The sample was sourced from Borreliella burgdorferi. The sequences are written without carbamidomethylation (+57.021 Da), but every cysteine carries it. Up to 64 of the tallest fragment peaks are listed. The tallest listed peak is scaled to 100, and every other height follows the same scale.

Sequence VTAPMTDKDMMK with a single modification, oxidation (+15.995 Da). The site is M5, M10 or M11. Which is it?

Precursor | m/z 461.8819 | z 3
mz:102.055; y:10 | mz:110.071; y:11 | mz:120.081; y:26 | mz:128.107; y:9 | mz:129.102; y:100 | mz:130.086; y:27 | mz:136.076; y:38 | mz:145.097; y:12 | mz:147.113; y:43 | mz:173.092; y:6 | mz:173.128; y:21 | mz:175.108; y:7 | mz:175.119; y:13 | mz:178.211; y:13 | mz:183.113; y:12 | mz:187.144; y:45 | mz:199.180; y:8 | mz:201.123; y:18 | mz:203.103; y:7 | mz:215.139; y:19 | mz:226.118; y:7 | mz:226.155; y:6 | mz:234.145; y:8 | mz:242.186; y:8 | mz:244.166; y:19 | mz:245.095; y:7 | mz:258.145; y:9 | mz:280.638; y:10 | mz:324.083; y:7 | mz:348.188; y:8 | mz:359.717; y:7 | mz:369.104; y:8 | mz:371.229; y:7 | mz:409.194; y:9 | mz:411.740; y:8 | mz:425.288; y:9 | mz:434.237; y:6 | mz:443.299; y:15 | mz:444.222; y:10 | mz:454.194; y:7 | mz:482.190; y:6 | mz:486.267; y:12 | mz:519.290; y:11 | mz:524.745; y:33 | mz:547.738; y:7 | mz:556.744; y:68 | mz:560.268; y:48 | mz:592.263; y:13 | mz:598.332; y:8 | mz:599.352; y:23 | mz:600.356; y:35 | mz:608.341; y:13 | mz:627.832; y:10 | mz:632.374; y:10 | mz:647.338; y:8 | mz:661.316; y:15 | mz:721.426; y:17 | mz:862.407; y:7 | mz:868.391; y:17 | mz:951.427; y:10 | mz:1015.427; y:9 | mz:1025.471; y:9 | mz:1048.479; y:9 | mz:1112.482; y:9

The ion evidence from y3 at 409.194 and y7 at 868.391 matches a modified M5 and not a modification on M10. The signal assigned to y3 at 409.194 and y7 at 868.391 is compatible with M5 and not with M11. The modification sits at M5, so the peptide is VTAPM[+15.9949]TDKDMMK.

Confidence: 98%
Identified fragments:
147.113 → y1
409.194 → y3
868.391 → y7
1015.427 → y8
1112.482 → y9
556.744 → y9 2+
592.263 → y10 2+
201.123 → b2
129.102 → y1-H2O
130.086 → y1-NH3
951.427 → y8-CH4SO
1048.479 → y9-CH4SO
524.745 → y9-CH4SO 2+
547.738 → y9-H2O 2+
560.268 → y10-CH4SO 2+
183.113 → b2-H2O
173.128 → a2
244.166 → a3